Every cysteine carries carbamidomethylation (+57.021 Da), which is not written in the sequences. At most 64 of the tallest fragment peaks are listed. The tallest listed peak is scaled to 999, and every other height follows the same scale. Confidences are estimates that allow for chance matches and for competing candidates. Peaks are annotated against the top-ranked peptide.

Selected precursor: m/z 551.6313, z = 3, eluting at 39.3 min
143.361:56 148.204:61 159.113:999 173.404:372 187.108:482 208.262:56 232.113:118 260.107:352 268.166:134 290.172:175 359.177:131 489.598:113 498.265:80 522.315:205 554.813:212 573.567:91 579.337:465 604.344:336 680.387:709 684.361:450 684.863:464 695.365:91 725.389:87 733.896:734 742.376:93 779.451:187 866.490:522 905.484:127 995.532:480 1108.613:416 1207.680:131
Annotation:
159.113 a2+
187.108 b2+
232.113 int. VC-CO
260.107 int. VC
268.166 b3-H2O+
290.172 y5++
359.177 int. VVC
489.598 y13+++
498.265 y9++
522.315 y4+
554.813 y10++
579.337 y5+
604.344 y11++
680.387 y6+
684.361 y12++
684.863 y12++ iso1
725.389 y13-NH3++
733.896 y13++
779.451 y7+
866.490 y8+
995.532 y9+
1108.613 y10+
1207.680 y11+
Suggested sequence: SVVCVLESVTGPLHR (near certain)
Formula: C71H121N21O22S | Precursor error: +0.3 ppm | Backbone bonds with an ion: 10 of 14 | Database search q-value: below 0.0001 | From protein: Septum formation-related domain-containing protein (FEAC_27440, A0A0D8FRB0) | Location: 141-155 | Species: Ferrimicrobium acidiphilum | Measured neutral mass: 1651.872 Da | Order not fixed by the main ion series: S1-V2, P12-R15

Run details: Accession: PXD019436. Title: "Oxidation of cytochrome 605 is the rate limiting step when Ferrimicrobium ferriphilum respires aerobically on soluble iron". Organism: Ferrimicrobium acidiphilum DSM 19497. Recorded for this sample: strain: DSM 19497; material: cells. Peptides were produced with trypsin as the protease. Note that the data were acquired on Orbitrap Fusion with HCD fragmentation.